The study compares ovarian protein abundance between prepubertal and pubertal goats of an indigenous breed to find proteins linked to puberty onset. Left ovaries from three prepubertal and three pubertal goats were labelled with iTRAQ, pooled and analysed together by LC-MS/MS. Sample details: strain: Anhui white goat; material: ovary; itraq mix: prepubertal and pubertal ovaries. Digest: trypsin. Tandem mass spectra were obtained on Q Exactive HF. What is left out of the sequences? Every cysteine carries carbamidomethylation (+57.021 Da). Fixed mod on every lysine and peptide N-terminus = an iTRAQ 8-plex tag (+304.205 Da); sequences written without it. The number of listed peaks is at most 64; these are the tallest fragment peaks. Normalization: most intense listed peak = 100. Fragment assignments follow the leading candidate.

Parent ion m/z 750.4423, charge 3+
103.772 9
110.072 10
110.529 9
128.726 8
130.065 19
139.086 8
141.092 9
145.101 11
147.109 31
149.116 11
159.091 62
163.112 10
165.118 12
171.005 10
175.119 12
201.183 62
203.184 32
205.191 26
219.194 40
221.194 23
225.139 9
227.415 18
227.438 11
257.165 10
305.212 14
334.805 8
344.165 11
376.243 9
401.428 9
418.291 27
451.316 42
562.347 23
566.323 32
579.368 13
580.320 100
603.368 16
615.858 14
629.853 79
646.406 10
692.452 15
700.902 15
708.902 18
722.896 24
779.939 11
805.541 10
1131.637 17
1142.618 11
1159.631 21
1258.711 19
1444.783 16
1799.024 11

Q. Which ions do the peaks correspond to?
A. y1+ at 451.32; y2+ at 579.37; y3+ at 692.45; y4+ at 805.54; b1+ at 418.29; b3+ at 646.41; b7+ at 1159.63; b7++ at 580.32; b8+ at 1258.71; b8++ at 629.85; b9+ at 1444.78; b9++ at 722.90; b12+ at 1799.02; y2-NH3+ at 562.35; b7-NH3+ at 1142.62; a7+ at 1131.64; imm W at 159.09; whole tag at 305.21

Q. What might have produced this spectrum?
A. {"LLDRNNEVWLIQK": 0.99}

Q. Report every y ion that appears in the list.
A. y1, y2, y3 and y4.

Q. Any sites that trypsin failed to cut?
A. 1, on the C-terminal side of R4.